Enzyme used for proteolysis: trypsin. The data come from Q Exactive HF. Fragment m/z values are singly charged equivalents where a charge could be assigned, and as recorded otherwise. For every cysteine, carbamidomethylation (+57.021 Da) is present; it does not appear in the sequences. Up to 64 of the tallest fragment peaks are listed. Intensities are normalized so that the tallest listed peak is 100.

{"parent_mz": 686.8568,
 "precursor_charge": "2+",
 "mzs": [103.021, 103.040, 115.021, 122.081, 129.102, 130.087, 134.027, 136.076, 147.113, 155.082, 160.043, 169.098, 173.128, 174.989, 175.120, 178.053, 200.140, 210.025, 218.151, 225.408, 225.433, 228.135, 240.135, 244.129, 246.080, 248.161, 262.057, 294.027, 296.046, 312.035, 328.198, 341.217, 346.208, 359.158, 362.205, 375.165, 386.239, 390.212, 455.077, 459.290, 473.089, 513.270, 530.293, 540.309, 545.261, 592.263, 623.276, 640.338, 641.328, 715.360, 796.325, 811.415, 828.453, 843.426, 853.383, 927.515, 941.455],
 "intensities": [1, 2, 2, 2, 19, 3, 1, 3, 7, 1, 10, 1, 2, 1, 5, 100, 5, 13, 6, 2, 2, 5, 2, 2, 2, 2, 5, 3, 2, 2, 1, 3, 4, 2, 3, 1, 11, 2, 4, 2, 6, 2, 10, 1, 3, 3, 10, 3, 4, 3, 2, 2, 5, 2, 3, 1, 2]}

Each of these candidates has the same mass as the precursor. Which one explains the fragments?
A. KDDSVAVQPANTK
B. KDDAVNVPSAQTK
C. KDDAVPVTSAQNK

KDDSVAVQPANTK (A). Matched b and y ion counts: 11 for A, 4 for B and 3 for C.

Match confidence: 0.99
Ions assigned: 147.113: y1, 248.161: y2, 362.205: y3, 530.293: y5, 828.453: y8, 927.515: y9, 244.129: b2, 359.158: b3, 545.261: b5, 715.360: b7, 843.426: b8, 129.102: y1-H2O, 130.087: y1-NH3, 513.270: y5-NH3, 640.338: y6-H2O, 641.328: y6-NH3, 811.415: y8-NH3